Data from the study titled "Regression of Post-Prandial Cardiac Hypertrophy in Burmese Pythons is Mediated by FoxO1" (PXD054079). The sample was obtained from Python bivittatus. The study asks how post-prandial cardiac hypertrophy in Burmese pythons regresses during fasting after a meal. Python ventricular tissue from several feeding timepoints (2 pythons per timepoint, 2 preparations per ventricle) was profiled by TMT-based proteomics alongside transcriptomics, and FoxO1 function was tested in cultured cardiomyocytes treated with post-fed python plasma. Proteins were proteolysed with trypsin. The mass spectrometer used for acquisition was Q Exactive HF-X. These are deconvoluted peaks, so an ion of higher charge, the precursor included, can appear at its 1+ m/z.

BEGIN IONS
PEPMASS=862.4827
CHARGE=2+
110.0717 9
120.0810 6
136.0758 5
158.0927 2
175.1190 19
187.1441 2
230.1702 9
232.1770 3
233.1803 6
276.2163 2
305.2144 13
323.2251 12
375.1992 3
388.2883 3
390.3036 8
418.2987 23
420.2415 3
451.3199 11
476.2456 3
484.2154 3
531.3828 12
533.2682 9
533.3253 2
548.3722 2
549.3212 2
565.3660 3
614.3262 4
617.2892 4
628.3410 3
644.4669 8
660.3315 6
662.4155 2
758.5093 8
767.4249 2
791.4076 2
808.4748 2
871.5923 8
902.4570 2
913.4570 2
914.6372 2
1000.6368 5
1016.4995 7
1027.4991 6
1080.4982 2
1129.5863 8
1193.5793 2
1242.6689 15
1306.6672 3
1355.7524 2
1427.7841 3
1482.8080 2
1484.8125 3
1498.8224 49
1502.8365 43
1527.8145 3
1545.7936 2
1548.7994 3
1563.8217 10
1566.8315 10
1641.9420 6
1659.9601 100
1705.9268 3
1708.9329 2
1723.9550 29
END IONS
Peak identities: {"175.1190": "y1 +R", "375.1992": "y3 +AE", "476.2456": "y4 +T", "1080.4982": "y9", "1193.5793": "y10 +I", "1306.6672": "y11 +L", "418.2987": "b1 +[TMTpro]-L", "531.3828": "b2 +L", "644.4669": "b3 +I", "758.5093": "b4 +N", "871.5923": "b5 +L", "1000.6368": "b6 +E", "158.0927": "y1-NH3", "660.3315": "y6-CH4SO", "902.4570": "y8-CH4SO", "1016.4995": "y9-CH4SO", "1129.5863": "y10-CH4SO", "1242.6689": "y11-CH4SO", "390.3036": "a1", "1723.9550": "parent", "305.2144": "cleaved tag"}
Likeliest peptide: [TMTpro]-LLINLETM[Oxidation]TAER
Est. probability: 99%
Error: -0.1 ppm; Bond coverage: 9 of 11; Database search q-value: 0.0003; Protein: FYVE and coiled-coil domain-containing protein 1 (LOC103054392, A0A9F2QTQ4); Position in protein: 473-484; Taxon: Python bivittatus; Precursor neutral mass: 1722.951 Da